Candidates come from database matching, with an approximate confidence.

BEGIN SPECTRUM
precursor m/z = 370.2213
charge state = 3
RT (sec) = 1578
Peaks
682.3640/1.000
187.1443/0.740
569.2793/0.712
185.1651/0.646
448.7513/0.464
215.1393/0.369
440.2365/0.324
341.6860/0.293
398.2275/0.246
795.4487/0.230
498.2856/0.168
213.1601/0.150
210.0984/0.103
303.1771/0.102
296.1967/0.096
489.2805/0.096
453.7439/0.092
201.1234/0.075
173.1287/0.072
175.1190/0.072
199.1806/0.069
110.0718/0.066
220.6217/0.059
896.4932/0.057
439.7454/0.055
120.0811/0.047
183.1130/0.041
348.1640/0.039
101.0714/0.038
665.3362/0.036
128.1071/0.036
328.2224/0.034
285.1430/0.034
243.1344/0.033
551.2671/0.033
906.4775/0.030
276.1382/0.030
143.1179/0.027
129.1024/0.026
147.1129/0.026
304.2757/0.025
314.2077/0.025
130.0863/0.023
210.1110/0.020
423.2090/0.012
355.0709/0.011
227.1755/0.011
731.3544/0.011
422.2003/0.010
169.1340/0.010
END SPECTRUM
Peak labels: imm Q (101.0714), imm H (110.0718), internal-VT-CO (173.1287), y1 (175.1190), internal-VT-H2O (183.1130), a2 (185.1651), internal-TL-CO (187.1443), internal-LI-CO (199.1806), internal-VT (201.1234), b2 (213.1601), internal-TL (215.1393), y3(2+) (220.6217), internal-LI (227.1755), internal-IE (243.1344), y4-H2O(2+) (276.1382), y4(2+) (285.1430), b3-H2O (296.1967), y2 (303.1771), b3 (314.2077), internal-TLI (328.2224), y5(2+) (341.6860), y6(2+) (398.2275), y3-NH3 (423.2090), y7-H2O(2+) (439.7454), y3 (440.2365), y7(2+) (448.7513), y8-H2O(2+) (489.2805), y8(2+) (498.2856), y4-H2O (551.2671), y4 (569.2793), y5-NH3 (665.3362), y5 (682.3640), y6 (795.4487), y7 (896.4932)
Best candidate: IVTLIEHQR - 99%
Modifications: none
Molecular formula: C49H85N15O14
Monoisotopic mass: 1107.6400 Da
Explained intensity: 92%
Source protein: Zinc finger protein 354C (ZNF354C, Q86Y25)
Taxon: Homo sapiens
Precursor neutral mass: 1107.642 Da
Residues the ladder does not order: none

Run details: organism=Homo sapiens. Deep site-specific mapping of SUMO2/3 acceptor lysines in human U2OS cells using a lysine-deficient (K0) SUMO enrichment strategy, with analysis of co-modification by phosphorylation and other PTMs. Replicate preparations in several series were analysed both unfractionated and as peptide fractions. Sample details: strain: U2OS; material: cells; method: Q Exactive HF; fraction: F4. For digestion, trypsin was used. MS2 fragmentation method: HCD.